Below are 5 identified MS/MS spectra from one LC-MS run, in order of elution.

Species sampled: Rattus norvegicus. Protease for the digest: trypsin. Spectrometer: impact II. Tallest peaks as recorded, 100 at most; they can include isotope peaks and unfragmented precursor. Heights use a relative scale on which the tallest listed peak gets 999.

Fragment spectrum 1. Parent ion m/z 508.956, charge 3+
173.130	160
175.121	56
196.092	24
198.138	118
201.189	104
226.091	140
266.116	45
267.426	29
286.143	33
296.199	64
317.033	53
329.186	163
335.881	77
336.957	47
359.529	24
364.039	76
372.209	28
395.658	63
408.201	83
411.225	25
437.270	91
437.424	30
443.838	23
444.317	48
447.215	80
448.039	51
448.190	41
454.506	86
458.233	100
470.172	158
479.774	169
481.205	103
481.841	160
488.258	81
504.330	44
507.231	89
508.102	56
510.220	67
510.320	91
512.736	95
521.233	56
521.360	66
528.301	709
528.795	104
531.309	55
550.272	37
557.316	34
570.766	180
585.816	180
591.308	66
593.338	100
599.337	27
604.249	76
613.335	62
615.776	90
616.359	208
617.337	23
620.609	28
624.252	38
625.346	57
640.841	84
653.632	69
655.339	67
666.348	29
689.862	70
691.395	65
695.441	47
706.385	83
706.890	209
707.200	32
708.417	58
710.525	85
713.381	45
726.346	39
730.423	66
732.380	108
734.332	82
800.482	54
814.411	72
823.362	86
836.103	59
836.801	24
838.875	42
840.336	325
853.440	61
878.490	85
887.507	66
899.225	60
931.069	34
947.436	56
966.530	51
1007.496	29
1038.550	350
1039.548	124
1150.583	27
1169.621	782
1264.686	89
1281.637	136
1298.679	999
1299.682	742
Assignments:
y_1 175.121
y_9 2+ 479.774
y_10 2+ 528.301
y_5-NH3 599.337
y_5 616.359
y_12-H2O 2+ 640.841
y_13 2+ 706.385
y_7 800.482
y_8 887.507
b_10 966.530
y_10-NH3 1038.550
y_10-NH3 13C 1039.548
y_11 1169.621
y_12-NH3 1281.637
y_12 1298.679
y_12 13C 1299.682
Top candidate: LLENPASALGDIRR
Estimated confidence: high, 99%
Other possibilities: none
PTMs: none
Chemical formula: C65H113N21O21
Organism: Rattus norvegicus

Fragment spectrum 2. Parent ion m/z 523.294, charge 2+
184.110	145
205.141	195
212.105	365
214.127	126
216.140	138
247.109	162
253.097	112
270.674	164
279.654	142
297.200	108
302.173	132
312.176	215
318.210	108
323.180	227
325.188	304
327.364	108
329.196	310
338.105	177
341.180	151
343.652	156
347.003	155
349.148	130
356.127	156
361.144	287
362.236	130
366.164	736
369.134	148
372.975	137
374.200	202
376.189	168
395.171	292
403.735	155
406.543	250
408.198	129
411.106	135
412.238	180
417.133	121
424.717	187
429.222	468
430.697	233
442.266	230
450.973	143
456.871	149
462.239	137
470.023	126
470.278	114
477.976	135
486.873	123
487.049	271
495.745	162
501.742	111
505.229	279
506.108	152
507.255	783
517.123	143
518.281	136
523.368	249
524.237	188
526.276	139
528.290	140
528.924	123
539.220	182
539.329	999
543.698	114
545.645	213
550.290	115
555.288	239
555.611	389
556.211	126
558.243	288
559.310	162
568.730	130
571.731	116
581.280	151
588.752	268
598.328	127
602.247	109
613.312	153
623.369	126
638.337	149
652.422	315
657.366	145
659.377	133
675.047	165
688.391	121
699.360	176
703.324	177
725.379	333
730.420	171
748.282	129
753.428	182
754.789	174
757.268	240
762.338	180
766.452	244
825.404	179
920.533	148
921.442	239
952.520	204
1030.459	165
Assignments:
y_3 329.196
b_5 507.255
y_5 539.329
y_6 652.422
y_7 766.452
Top candidate: (pyro)-QAPNLPLPGR
Estimated confidence: fairly high, 90%
Other possibilities: none
PTMs: cyclisation to pyroglutamate on the N-terminus
Chemical formula: C47H76N14O13
Organism: Rattus norvegicus

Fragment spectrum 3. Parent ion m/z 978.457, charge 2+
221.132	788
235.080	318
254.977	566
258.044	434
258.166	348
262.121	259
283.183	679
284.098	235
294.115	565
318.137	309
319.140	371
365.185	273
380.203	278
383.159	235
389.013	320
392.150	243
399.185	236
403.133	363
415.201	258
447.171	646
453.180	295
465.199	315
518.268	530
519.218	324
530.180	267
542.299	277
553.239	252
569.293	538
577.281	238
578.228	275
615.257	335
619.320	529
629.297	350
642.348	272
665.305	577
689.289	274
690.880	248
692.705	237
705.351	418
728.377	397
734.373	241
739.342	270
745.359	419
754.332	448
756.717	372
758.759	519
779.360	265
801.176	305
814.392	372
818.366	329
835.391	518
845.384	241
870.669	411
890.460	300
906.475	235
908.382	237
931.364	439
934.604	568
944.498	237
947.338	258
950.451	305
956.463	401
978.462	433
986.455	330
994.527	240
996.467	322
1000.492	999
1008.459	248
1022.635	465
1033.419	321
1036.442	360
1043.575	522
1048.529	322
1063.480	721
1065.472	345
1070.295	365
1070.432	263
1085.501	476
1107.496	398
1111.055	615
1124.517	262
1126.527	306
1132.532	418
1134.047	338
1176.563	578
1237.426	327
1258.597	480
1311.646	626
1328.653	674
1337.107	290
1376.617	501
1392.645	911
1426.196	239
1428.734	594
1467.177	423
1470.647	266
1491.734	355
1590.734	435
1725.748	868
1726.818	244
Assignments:
a_2 221.132
b_4 465.199
b_6 665.305
y_15-H2O 2+ 845.384
precursor 2+ 978.462
b_9 1008.459
y_9 1063.480
y_10 1176.563
y_12-CH4SO 1328.653
y_12 1392.645
y_13 1491.734
Top candidate: TFSEVTDLDNEVNGM(ox)LR
Estimated confidence: fairly high, 90%
Other possibilities: none
PTMs: oxidation on M15
Chemical formula: C81H130N22O32S
Organism: Rattus norvegicus

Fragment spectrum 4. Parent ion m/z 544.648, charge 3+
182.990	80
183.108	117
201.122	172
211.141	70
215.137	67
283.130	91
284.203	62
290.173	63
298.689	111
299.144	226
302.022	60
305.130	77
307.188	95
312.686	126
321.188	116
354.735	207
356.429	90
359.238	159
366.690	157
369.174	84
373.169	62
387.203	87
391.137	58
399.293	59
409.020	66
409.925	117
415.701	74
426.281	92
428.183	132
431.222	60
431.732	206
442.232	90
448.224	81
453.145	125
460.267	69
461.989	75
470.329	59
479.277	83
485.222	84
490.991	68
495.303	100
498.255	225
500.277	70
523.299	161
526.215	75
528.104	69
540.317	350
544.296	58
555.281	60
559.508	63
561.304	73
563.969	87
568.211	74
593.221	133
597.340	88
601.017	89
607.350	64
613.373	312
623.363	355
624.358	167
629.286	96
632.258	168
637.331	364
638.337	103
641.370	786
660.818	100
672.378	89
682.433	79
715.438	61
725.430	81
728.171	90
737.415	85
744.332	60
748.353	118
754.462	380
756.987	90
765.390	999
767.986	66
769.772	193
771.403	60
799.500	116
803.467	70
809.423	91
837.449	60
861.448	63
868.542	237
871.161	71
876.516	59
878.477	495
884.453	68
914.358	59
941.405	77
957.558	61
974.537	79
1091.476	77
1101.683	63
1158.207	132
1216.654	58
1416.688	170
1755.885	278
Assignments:
b_6 2+ 321.188
y_3 359.238
b_4 426.281
y_7-NH3 2+ 431.222
b_5-NH3 523.299
b_5 540.317
a_6 613.373
b_6-H2O 623.363
b_6-NH3 624.358
y_5 637.331
y_5 13C 638.337
b_6 641.370
b_7-NH3 737.415
y_6-NH3 748.353
b_7 754.462
y_6 765.390
y_7-NH3 861.448
y_7 878.477
y_8-NH3 974.537
Top candidate: RVAVNTLLQDYLAR
Estimated confidence: high, 99%
Other possibilities: none
PTMs: none
Chemical formula: C72H122N22O21
Organism: Rattus norvegicus

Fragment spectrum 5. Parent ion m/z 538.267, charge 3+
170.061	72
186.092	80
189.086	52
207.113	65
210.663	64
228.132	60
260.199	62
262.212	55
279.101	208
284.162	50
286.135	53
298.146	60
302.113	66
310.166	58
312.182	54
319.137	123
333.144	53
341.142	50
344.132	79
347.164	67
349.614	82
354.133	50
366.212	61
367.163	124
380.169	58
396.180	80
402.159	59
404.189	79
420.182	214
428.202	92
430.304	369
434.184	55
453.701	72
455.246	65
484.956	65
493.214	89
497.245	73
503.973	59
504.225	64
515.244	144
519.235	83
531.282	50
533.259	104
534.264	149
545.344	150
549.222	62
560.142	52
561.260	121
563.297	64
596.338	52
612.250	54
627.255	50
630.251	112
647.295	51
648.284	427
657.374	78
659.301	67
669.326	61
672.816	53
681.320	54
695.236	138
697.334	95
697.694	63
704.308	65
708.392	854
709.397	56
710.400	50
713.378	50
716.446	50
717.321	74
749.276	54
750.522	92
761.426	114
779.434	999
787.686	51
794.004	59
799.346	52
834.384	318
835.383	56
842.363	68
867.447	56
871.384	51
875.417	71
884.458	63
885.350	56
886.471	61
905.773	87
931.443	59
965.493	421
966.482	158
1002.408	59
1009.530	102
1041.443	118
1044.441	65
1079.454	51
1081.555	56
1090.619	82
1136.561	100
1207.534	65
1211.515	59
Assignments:
b_2 189.086
y_2 260.199
b_4 333.144
b_5-H2O 402.159
b_5 420.182
y_4 430.304
b_6-H2O 515.244
b_6 533.259
b_7 648.284
y_6 708.392
y_6 13C 709.397
y_6 13C2 710.400
y_7-H2O 761.426
y_7 779.434
y_8 965.493
Top candidate: TSGSSLDWAYDLGIK
Estimated confidence: high, 99%
Other possibilities: none
PTMs: none
Chemical formula: C72H109N17O25
Organism: Rattus norvegicus